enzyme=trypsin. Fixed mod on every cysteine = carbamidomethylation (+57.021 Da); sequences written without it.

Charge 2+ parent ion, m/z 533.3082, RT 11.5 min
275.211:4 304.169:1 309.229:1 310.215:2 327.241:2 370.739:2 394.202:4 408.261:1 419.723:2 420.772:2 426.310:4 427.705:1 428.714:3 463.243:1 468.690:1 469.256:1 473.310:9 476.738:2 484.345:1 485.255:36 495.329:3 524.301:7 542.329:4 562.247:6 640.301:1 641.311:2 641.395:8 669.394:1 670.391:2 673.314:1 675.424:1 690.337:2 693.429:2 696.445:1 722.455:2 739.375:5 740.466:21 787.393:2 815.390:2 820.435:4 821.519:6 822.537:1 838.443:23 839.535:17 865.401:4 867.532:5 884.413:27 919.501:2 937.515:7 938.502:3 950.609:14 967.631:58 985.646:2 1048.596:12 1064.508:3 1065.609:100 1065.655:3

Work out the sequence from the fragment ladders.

Precursor: m/z 533.3082; charge: 2+; neutral mass: 1064.602 Da.

With water plus a proton (19.018) as the starting point, the y ladder from the C-terminus reads:
y2 275.211: +256.193 = maybe K + K
y4 473.310: +198.099 = possibly P + T
y5 640.301: +166.991 = S(+79.97)
y6 739.375: +99.074 = V
y7 838.443: +99.068 = V
y8 937.515: +99.072 = V
What is left from the last y ion to MH+: 128.09 = K

b-ion series, N-terminus onward, starting at 1.007 (a proton):
b? 327.241: +326.234 = a gap that this step does not resolve
b? 426.310: +99.069 = V
b? 919.501: +493.191 = a gap that this step does not resolve
MH+ minus water minus the last b ion: 128.10 = K

Given the precursor mass, the b ion at 919.501 and the y ion at 275.211 break bonds that are 128.10 apart: K

So far the sequence reads KVVVS[Phospho][198.099 Da]KK, with masses in place of the unread parts.

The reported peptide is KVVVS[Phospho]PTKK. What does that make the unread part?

The gap of 198.099 is PT, calculated 198.100.
The peptide's calculated mass is 1064.599 Da.

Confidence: secure
Fragment assignments: y2+ = 275.21 | b3-H2O+ = 309.23 | b3-NH3+ = 310.22 | b3+ = 327.24 | y7-H3PO4++ = 370.74 | y7++ = 419.72 | b4+ = 426.31 | y8++ = 469.26 | y4+ = 473.31 | b5-H3PO4+ = 495.33 | p-H2O++ = 524.30 | y5-H3PO4+ = 542.33 | y5+ = 640.30 | y6-H3PO4+ = 641.40 | b7-H3PO4+ = 693.43 | y6+ = 739.38 | y7-H3PO4+ = 740.47 | y7-H2O+ = 820.44 | b8-H3PO4+ = 821.52 | y7+ = 838.44 | y8-H3PO4+ = 839.54 | b8+ = 919.50 | y8+ = 937.52 | p+ = 1065.61